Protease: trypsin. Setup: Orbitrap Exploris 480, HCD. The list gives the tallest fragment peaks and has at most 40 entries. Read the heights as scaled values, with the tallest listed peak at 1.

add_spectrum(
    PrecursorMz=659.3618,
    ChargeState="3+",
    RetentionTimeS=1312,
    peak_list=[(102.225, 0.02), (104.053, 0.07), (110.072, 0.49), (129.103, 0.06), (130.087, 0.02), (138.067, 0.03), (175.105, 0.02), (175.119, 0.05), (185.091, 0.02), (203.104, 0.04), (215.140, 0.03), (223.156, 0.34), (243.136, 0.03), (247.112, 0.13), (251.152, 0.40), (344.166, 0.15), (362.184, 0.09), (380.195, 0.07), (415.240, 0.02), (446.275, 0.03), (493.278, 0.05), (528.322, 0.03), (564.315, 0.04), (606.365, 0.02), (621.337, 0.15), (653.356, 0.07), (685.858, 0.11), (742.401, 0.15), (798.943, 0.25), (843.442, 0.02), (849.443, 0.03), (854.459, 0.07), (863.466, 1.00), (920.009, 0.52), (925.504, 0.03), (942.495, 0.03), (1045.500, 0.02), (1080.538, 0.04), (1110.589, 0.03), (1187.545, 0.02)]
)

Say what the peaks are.
ion	m/z
y1 +R	175.119
y4 +TVA	446.275
y10 2+	564.315
y11 2+ +N	621.337
y12 2+ +E	685.858
y13 2+ +I	742.401
y14 2+ +L	798.943
y15 2+ +E	863.466
y16 2+ +L	920.009
b2 +HL	251.152
b3 +E	380.195
b4 +L	493.278
b5 +I	606.365
b7 +EN	849.443
y7-NH3	843.442
y10-NH3	1110.589
y15-H2O 2+	854.459
b3-H2O	362.184
a2	223.156
precursor-H2O 3+	653.356
internal-LE-CO	215.140
internal-LE	243.136
immonium H	110.072

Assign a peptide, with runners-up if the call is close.
HLELIENPAVREETVAR (0.99)

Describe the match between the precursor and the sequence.
The theoretical m/z is 659.3568, which gives an error of +7.5 ppm.

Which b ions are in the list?
b2, b3, b4, b5 and b7.

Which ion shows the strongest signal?
The ion y15 2+ accounts for m/z 863.466: the last 15 residues (ELIENPAVREETVAR), charge 2+.

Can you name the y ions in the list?
y1, y4, y10, y11, y12, y13, y14, y15 and y16.